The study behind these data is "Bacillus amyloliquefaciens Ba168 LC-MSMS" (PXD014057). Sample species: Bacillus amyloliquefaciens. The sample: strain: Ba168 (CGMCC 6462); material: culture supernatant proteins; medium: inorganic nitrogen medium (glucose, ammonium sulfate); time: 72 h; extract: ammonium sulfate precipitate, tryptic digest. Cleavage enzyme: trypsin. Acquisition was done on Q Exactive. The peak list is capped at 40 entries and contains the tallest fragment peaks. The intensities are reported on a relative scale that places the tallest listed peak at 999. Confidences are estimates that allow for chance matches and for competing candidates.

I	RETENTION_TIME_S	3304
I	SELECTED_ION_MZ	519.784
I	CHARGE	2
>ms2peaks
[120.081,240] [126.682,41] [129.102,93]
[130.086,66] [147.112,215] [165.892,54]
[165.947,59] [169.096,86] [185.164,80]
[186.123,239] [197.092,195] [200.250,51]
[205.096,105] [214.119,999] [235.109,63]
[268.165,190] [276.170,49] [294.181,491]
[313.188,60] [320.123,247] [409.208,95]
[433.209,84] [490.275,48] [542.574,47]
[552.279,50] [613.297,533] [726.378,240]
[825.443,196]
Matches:
#1 VNVIGFDFK (0.99)
Mods: none
Matched intensity: 84%
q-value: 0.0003
Measured neutral mass: 1037.553 Da
Residues the ladder does not order: V1-N2, G5-F6
Assigned peaks: 120.08 [imm. F], 129.10 [y1-H2O], 130.09 [y1-NH3], 147.11 [y1], 186.12 [a2], 197.09 [b2-NH3], 205.10 [internal-GF], 214.12 [b2], 276.17 [y2-H2O], 294.18 [y2], 313.19 [b3], 320.12 [internal-GFD], 409.21 [y3], 433.21 [internal-IGFD], 613.30 [y5], 726.38 [y6], 825.44 [y7]